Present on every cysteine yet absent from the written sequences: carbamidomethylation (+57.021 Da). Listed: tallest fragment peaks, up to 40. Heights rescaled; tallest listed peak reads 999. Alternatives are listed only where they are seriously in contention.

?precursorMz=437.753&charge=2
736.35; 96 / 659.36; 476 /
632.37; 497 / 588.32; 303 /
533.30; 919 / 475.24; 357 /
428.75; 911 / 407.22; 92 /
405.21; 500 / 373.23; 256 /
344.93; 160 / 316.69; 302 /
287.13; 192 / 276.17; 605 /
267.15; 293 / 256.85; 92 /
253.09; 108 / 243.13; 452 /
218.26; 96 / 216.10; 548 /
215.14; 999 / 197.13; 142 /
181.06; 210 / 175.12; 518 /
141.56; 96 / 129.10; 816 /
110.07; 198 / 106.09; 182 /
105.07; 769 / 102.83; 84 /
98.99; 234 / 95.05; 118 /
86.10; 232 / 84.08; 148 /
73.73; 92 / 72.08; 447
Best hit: ELVKETR
Chance of being right: 0.99
Other possibilities: n/a
Mods: none | Monoisotopic mass: 873.4920 Da | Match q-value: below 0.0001 | From protein: Delta-aminolevulinic acid dehydratase (BATR1942_11835, A0ABN3ZBG2) | Species: Bacillus atrophaeus | Observed mass: 873.491 Da | Stretches of unproven order: none
Annotated peaks: {"175.12": "y1+", "276.17": "y2+", "405.21": "y3+", "533.30": "y4+", "267.15": "y4++", "632.37": "y5+", "316.69": "y5++", "373.23": "y6++", "243.13": "b2+", "215.14": "a2+", "428.75": "p-H2O++", "72.08": "imm(V)", "84.08": "imm(K-NH3)", "86.10": "imm(L/I)"}
Probable second peptide in the scan: SQAIYHR (2+), giving b2+ 216.10, b3+ 287.13, y3+ 475.24, y4+ 588.32, y5+ 659.36

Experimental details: The sample comes from Bacillus atrophaeus ATCC 9372. The digest was prepared with trypsin. The peptides were measured on Q Exactive HF.